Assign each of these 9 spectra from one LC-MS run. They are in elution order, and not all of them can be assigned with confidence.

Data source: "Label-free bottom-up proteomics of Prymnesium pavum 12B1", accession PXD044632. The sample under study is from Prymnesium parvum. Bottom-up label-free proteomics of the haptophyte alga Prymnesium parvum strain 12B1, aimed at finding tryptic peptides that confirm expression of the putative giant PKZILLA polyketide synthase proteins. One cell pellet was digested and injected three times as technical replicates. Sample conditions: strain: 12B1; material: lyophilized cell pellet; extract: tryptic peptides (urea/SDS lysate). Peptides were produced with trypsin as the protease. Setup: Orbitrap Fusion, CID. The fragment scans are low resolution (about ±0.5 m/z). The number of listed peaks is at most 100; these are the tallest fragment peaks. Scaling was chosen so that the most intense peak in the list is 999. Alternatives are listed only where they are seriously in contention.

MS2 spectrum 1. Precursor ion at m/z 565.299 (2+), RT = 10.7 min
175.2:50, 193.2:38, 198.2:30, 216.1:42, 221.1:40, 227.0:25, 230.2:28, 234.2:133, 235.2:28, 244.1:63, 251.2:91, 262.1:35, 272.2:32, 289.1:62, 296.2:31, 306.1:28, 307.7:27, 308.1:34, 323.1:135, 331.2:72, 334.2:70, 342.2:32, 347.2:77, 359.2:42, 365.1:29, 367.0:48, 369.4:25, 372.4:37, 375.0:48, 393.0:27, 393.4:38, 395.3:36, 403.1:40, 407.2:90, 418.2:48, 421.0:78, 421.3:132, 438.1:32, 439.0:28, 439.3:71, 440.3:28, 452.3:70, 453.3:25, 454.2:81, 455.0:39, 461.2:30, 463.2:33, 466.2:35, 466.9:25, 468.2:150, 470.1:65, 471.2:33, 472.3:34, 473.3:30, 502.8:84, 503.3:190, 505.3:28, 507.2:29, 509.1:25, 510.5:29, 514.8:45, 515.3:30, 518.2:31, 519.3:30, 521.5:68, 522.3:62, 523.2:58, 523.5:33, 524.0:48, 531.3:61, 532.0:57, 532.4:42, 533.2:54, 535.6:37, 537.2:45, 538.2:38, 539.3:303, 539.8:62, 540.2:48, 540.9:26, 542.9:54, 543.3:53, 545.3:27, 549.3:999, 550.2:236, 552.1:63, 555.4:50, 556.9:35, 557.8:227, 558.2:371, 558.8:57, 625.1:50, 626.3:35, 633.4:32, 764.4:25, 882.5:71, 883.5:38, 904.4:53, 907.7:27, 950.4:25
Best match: no confident match

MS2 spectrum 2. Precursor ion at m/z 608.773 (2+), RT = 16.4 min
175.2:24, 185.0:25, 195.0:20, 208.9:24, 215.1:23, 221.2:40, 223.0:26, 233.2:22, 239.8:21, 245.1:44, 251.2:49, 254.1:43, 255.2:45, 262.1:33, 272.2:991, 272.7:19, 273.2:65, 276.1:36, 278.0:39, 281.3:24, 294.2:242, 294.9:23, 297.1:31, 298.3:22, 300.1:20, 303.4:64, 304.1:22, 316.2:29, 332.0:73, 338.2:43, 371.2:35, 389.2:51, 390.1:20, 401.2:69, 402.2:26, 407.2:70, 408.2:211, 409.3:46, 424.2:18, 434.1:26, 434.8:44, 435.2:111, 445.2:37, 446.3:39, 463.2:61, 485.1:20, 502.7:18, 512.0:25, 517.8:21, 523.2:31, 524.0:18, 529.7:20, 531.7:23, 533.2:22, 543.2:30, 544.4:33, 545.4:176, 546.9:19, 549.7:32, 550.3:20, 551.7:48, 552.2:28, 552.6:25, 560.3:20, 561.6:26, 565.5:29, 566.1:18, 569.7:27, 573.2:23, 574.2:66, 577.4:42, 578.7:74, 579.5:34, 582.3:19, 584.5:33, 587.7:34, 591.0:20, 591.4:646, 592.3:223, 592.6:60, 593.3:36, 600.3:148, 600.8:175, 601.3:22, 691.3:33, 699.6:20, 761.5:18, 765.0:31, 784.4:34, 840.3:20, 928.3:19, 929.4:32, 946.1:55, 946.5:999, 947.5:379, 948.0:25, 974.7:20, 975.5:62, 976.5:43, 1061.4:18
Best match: no reliable match

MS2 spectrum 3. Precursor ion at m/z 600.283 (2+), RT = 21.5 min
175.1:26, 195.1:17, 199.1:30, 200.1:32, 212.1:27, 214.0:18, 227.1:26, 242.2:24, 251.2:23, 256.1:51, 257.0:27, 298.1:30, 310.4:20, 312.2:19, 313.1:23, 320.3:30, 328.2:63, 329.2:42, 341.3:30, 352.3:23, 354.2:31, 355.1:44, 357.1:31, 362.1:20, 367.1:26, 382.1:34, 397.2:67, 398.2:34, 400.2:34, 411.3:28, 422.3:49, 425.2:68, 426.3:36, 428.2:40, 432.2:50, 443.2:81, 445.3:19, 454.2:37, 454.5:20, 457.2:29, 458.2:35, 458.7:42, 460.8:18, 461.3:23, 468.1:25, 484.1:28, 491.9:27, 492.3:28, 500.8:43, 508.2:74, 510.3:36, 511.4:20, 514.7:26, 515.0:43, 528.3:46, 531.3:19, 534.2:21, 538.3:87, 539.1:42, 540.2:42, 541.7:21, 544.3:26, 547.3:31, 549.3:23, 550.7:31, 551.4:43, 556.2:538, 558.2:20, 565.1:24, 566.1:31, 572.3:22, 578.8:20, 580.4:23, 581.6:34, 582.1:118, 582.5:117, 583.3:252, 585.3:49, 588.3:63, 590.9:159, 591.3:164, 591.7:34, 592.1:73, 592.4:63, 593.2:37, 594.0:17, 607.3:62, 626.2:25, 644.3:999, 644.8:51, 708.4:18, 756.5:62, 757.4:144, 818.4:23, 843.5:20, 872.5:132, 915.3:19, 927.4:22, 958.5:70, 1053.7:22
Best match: AGAQDIPDNNGK
Confidence: 0.99
Elemental formula: C48H78N16O20
Backbone bonds with an ion: 6 of 11
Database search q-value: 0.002
Protein's organism: Prymnesium parvum
Ion assignments: 644.3 (y6), 556.2 (b6), 591.3 (p-18(2+)), 757.4 (y7), 872.5 (y8), 538.3 (b6-18), 443.2 (b5), 425.2 (b5-18), 328.2 (b4), 432.2 (y4), 200.1 (b3), 547.3 (y5), 626.2 (y6-18)

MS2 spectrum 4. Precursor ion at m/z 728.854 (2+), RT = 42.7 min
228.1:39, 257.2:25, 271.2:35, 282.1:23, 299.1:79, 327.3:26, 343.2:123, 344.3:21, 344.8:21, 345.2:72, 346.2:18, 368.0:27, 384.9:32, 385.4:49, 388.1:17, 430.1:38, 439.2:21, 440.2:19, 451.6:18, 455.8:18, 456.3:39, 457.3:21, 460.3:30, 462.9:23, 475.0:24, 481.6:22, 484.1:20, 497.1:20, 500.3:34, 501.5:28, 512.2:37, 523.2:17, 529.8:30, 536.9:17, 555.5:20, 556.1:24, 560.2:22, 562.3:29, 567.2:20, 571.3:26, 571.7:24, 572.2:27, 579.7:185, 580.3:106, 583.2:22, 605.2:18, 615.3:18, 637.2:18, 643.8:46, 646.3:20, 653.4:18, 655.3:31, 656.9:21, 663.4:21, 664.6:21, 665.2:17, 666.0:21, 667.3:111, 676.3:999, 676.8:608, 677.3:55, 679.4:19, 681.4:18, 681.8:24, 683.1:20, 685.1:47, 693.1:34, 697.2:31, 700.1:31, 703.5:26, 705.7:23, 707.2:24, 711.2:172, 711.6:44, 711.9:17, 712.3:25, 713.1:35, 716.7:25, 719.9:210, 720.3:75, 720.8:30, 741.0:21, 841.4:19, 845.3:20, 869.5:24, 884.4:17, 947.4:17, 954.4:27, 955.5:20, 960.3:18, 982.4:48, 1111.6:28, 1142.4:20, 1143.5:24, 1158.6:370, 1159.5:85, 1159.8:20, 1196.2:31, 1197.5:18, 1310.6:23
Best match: AVGAPTDEQIENGR
Confidence: 0.85
Elemental formula: C59H97N19O24
Backbone bonds with an ion: 6 of 13
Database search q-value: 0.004
Protein's organism: Prymnesium parvum
Ion assignments: 1158.6 (y10), 719.9 (p-18(2+)), 579.7 (y10(2+)), 1159.5 (y10 iso1), 299.1 (b4), 982.4 (b10), 228.1 (b3), 271.2 (a4), 1111.6 (b11), 869.5 (b9), 845.3 (y7)

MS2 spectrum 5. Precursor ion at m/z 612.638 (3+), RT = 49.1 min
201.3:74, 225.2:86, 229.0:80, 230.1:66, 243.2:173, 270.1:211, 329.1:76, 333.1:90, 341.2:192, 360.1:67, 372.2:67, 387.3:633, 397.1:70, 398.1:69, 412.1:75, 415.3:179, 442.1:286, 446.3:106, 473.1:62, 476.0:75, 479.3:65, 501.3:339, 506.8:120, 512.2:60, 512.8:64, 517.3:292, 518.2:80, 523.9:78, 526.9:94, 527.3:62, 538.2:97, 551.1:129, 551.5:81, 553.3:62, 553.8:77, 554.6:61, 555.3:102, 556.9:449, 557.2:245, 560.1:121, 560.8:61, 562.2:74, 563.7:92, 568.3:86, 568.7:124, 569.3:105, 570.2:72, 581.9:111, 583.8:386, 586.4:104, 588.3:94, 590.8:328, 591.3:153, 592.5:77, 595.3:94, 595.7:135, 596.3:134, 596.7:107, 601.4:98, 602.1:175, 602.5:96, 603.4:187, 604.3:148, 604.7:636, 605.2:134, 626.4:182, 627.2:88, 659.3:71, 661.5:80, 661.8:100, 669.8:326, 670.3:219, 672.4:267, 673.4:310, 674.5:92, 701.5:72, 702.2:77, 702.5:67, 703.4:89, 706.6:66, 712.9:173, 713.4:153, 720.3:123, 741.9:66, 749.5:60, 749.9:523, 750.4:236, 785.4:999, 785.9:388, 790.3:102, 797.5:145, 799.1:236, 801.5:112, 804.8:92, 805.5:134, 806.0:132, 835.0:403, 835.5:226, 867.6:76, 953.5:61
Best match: no confident match

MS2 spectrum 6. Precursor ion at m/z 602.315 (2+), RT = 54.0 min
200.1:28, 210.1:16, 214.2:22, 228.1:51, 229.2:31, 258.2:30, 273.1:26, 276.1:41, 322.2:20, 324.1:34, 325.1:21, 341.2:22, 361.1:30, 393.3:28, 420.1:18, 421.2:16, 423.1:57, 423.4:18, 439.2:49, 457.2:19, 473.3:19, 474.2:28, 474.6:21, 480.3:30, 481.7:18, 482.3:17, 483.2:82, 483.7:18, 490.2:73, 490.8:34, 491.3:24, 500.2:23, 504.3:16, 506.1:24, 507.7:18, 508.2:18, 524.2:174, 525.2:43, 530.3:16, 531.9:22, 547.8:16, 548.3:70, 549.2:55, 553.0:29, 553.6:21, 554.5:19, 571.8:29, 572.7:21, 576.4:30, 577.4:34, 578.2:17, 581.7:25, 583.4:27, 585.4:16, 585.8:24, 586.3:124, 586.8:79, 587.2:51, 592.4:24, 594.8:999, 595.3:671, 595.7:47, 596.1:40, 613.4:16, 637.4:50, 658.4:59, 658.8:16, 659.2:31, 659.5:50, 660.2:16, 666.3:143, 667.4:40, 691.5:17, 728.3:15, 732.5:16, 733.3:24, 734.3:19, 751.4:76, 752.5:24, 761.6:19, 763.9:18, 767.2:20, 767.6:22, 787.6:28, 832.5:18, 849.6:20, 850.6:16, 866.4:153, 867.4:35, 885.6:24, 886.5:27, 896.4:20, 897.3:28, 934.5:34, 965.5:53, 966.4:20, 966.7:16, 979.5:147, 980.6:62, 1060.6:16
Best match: unassigned

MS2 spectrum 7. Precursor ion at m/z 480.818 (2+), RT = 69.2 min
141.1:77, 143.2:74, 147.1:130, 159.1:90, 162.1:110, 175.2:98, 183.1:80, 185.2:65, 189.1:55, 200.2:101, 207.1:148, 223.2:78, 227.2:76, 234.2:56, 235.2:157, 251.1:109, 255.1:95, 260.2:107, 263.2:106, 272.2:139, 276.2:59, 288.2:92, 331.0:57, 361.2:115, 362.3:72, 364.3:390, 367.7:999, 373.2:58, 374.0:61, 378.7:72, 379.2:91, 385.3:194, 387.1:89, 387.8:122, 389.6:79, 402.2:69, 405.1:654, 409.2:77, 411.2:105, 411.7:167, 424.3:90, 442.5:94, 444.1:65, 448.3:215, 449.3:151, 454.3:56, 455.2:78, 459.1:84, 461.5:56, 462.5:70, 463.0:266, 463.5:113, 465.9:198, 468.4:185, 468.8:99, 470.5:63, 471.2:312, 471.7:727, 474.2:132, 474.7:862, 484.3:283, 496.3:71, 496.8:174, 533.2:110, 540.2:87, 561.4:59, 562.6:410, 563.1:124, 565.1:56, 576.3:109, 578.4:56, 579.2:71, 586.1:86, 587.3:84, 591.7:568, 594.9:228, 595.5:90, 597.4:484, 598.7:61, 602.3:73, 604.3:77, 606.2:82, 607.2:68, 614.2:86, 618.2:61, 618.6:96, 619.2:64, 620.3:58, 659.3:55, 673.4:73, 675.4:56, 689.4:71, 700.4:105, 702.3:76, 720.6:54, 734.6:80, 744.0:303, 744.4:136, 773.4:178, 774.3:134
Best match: unassigned

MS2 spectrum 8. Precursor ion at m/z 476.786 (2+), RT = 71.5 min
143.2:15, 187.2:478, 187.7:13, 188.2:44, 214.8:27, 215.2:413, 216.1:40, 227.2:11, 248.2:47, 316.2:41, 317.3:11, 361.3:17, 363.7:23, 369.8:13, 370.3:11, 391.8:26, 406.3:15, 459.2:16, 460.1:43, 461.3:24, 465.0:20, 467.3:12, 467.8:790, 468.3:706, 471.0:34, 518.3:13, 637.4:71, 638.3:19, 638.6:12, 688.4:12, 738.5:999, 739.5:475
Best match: TLTYLLTK
Confidence: 0.55
Ion assignments: 738.5 (y6), 467.8 (p-18(2+)), 187.2 (a2), 739.5 (y6 iso1), 215.2 (b2), 637.4 (y5), 248.2 (y2), 316.2 (b3), 461.3 (b4-18), 638.3 (y5 iso1), 361.3 (y3)

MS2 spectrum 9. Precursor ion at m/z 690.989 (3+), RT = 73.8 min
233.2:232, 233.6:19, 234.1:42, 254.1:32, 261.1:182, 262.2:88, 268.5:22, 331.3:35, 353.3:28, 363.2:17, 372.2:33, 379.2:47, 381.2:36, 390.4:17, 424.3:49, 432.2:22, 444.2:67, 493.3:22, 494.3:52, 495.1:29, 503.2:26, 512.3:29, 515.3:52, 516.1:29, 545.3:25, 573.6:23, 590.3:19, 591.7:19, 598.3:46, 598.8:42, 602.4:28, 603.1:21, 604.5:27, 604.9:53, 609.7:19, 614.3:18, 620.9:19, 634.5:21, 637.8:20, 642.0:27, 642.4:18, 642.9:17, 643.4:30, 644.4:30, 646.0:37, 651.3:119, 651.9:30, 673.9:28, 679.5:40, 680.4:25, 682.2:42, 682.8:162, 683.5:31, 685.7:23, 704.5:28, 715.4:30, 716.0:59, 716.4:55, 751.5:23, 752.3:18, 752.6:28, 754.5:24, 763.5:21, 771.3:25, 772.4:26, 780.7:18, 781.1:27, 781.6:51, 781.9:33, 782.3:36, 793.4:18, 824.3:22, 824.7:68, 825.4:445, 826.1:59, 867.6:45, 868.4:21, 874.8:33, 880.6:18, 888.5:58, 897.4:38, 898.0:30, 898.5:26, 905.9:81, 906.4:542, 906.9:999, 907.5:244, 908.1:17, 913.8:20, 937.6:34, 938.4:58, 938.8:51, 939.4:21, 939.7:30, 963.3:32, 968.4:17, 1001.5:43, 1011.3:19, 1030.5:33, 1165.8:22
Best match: unidentified